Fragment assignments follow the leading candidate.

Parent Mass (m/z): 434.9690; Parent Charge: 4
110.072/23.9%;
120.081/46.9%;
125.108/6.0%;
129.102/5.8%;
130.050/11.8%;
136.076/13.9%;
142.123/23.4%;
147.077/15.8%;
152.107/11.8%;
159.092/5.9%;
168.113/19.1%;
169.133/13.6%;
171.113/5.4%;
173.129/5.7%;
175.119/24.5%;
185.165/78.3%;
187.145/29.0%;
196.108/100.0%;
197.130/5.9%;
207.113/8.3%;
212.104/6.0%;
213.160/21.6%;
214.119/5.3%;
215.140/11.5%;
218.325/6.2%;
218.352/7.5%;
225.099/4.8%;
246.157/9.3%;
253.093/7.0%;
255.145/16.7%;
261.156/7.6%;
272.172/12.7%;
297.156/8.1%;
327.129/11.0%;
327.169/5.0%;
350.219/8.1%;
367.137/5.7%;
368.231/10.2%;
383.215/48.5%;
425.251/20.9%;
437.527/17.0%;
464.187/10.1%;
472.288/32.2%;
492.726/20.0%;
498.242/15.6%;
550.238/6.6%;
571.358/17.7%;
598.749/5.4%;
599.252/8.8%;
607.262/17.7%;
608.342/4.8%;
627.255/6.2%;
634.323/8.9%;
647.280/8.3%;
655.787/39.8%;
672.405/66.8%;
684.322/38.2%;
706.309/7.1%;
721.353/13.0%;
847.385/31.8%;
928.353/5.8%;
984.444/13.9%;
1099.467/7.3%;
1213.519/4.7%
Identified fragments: 175.119 (y1), 246.157 (y2), 383.215 (y3), 498.242 (y4), 684.322 (y5), 847.385 (y6), 984.444 (y7), 492.726 (y7^2), 1099.467 (y8), 550.238 (y8^2), 1213.519 (y9), 607.262 (y9^2), 655.787 (y10^2), 437.527 (y10^3), 706.309 (y11^2), 213.160 (b2), 598.749 (y9-NH3^2), 647.280 (y10-NH3^2), 185.165 (a2), 187.145 (LT-CO internal), 197.130 (LT-H2O internal), 212.104 (PN internal), 215.140 (LT internal), 225.099 (DH-CO internal), 253.093 (DH internal), 327.129 (PND internal), 367.137 (NDH internal), 464.187 (PNDH internal), 627.255 (PNDHY internal), 110.072 (immonium H), 136.076 (immonium Y), 159.092 (immonium W)
Rank 1: LVLTPNDHYWDHAR
Conf.: 0.99
Also possible: n/a
Intensity explained: 51%
Backbone bonds with an ion: 12 of 13
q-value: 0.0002
Measured neutral mass: 1735.847 Da

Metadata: Digestion was done with trypsin. MS instrument: Q Exactive.